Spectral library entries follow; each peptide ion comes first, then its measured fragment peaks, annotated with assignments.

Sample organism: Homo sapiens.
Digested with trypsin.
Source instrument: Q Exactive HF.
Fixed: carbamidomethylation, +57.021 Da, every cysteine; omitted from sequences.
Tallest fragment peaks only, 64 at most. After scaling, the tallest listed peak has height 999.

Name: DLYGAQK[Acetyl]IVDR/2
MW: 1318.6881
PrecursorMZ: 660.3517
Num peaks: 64
91.055 36
101.071 54 imm Q
119.049 31
126.091 78 imm K(ac)-NH3
129.066 23 int GA
129.102 17
136.076 999 imm Y
141.102 23
158.092 19 y1-NH3
175.119 371 y1
183.112 44
193.097 22 int YG-CO
200.103 37 int AQ
201.123 705 a2
213.559 26
221.092 145 int YG
229.118 244 b2
244.093 17
249.159 24
255.134 20
257.124 18 int GAQ
259.144 26
273.118 22 y2-NH3
274.151 18
282.144 43
290.145 161 y2
292.130 53 int YGA
299.172 23 int QK[Acetyl]
309.155 29
336.120 25
347.159 21
362.172 53
370.208 40 int AQK[Acetyl]
372.189 17 y3-NH3
374.170 20 b3-H2O
389.214 194 y3
391.729 52 y6-H2O 2+
392.178 31 b3
395.228 23
400.736 21 y6 2+
407.155 19
418.734 42
420.186 37 int YGAQ
427.228 52 int GAQK[Acetyl]
449.202 42 b4
502.298 257 y4
520.243 29 b5
540.313 24
546.295 41 y9 2+
590.291 24
644.663 17
644.828 17
644.997 17
672.403 310 y5
703.374 22
764.583 24
782.460 37
783.438 75 y6-NH3
800.460 273 y6
871.499 188 y7
911.500 42 y8-NH3
912.488 16
928.519 771 y8
1091.583 217 y9
Confidence: high